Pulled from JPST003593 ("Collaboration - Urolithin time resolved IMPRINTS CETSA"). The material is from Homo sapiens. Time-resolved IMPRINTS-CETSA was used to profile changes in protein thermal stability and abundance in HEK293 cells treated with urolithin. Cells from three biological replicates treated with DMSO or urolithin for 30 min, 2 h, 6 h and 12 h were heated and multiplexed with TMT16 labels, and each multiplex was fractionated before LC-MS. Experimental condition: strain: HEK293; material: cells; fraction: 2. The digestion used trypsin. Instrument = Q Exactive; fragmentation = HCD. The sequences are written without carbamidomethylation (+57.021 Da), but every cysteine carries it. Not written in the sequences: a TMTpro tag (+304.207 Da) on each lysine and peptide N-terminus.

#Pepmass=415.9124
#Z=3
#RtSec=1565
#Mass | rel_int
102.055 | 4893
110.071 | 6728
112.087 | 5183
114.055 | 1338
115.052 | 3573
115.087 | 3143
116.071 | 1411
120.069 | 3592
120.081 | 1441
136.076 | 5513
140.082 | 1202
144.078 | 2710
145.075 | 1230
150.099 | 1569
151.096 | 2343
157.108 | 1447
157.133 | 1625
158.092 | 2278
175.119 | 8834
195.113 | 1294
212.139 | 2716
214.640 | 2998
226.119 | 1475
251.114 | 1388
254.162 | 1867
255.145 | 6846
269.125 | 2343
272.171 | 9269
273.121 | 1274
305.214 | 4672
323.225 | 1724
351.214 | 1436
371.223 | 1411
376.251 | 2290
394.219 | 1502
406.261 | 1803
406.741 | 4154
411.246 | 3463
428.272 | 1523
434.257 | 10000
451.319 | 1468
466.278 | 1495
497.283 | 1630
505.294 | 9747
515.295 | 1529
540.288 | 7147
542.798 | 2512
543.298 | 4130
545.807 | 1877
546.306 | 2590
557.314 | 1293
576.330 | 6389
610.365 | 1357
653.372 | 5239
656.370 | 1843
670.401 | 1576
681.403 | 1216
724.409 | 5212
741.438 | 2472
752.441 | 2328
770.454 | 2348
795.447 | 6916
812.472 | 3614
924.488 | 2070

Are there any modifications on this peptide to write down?
None.

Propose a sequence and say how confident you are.
1) EAALERPR [0.99]

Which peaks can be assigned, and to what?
{"102.055": "imm(E)", "112.087": "imm(R-NH3)", "157.108": "y1-H2O", "158.092": "y1-NH3", "175.119": "y1", "214.640": "y3(2+)", "254.162": "y2-H2O", "255.145": "y2-NH3", "272.171": "y2", "305.214": "tag ion", "371.223": "y6(2+)", "406.261": "a1", "406.741": "y7(2+)", "411.246": "y3-NH3", "428.272": "y3", "434.257": "b1", "505.294": "b2", "540.288": "y4-NH3", "557.314": "y4", "576.330": "b3", "653.372": "y5-NH3", "670.401": "y5", "724.409": "y6-NH3", "741.438": "y6", "795.447": "y7-NH3", "812.472": "y7"}

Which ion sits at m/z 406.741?
m/z 406.741 corresponds to y7(2+), i.e. the last 7 residues (AALERPR), charge 2+.